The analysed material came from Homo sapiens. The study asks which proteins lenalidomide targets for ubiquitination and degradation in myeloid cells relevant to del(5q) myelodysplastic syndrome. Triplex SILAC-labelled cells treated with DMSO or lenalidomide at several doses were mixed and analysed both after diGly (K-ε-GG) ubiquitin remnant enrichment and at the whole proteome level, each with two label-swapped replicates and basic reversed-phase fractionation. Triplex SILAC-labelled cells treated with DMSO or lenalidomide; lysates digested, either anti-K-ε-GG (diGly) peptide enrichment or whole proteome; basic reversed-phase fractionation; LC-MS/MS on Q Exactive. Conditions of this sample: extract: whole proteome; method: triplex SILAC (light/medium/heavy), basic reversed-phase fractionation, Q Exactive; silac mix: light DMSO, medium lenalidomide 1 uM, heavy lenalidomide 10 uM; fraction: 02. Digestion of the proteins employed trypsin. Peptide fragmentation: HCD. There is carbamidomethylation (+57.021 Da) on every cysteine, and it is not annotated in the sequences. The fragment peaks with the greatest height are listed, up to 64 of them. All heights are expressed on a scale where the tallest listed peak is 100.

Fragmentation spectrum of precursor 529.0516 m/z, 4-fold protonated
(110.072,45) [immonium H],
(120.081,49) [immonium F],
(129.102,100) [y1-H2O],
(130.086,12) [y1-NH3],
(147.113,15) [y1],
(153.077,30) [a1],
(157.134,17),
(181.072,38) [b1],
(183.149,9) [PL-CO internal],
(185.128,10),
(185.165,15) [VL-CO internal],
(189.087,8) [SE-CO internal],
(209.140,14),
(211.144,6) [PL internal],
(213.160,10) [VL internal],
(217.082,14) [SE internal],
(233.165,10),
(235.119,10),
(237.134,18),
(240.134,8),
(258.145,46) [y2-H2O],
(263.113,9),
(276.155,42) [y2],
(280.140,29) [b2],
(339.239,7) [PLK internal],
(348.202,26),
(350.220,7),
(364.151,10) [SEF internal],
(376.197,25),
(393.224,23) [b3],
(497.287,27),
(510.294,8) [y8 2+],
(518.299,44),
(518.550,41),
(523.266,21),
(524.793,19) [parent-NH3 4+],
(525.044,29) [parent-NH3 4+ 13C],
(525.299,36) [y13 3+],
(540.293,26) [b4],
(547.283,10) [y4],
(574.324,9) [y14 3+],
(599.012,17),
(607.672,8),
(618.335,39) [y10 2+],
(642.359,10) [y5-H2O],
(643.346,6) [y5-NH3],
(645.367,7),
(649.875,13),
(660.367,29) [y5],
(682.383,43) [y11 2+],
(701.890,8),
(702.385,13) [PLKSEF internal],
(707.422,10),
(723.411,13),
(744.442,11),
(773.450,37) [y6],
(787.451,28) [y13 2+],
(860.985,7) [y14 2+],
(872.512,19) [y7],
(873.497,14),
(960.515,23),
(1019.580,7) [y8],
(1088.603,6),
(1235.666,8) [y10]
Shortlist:
* (+43.01)-HVLFPLKSEFVILRDEK - near certain
Modifications: carbamylation on the N-terminus
Molecular formula: C99H157N25O26
Precursor error: +2.0 ppm
Share of listed intensity explained: 68%
Source protein: Tyrosine--tRNA ligase, cytoplasmic (YARS1, P54577)
Position in protein: 266-282
Species: Homo sapiens
Measured neutral mass: 2112.177 Da
Residues the ladder does not order: P5-L6, S8-E9, R14-D15